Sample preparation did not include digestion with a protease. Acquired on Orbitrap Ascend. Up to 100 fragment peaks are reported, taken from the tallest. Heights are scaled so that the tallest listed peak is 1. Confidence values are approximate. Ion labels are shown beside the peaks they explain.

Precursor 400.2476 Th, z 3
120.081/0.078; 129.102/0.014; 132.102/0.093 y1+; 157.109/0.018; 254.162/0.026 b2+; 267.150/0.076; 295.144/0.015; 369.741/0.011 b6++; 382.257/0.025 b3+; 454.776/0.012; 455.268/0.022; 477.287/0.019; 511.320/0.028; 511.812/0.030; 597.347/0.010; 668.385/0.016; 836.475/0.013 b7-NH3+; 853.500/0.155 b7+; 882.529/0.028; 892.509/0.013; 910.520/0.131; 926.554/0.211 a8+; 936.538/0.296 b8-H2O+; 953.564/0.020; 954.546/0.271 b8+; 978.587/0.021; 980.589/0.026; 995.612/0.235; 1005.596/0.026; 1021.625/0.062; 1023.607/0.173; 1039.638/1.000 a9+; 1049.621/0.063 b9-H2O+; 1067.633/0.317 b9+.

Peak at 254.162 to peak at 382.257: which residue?
That is a gap of 128.095, so it matches lysine (K) (residue mass 128.095).

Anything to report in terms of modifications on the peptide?
No, there is none to report.

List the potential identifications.
RPKTVRDTLL
Certainty: 99%
Next best: none found

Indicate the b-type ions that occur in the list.
b2, b3, b6, b7, b8 and b9.